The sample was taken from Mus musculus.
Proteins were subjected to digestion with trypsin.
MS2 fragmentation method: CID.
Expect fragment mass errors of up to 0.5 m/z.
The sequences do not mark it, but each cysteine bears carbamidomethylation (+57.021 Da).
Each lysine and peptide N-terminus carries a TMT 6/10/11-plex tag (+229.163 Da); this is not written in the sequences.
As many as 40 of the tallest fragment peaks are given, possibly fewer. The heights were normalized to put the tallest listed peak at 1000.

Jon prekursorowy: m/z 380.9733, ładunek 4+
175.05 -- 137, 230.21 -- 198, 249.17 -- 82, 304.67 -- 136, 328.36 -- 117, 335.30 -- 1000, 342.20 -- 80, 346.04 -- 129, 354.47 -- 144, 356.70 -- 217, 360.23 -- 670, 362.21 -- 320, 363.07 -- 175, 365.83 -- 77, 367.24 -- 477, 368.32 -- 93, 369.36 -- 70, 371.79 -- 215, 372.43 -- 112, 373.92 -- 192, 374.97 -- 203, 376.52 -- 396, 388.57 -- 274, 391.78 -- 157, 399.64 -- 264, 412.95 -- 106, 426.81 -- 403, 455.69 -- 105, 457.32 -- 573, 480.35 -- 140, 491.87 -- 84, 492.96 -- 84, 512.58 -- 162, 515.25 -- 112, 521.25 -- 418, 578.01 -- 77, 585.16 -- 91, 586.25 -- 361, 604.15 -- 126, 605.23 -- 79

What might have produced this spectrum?
HLQDEHRK - confident

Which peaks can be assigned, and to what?
y3²⁺	335.30
y4²⁺	399.64
y5²⁺	457.32
y6²⁺	521.25
y7²⁺	578.01
b1	367.24
b2	480.35
b3²⁺	304.67
b4²⁺	362.21
b5²⁺	426.81
b1 isotope	368.32

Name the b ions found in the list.
b1, b2, b3, b4 and b5.

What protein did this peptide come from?
GRIP and coiled-coil domain-containing protein 2 (Gcc2, Q8CHG3), residues 1441 to 1448.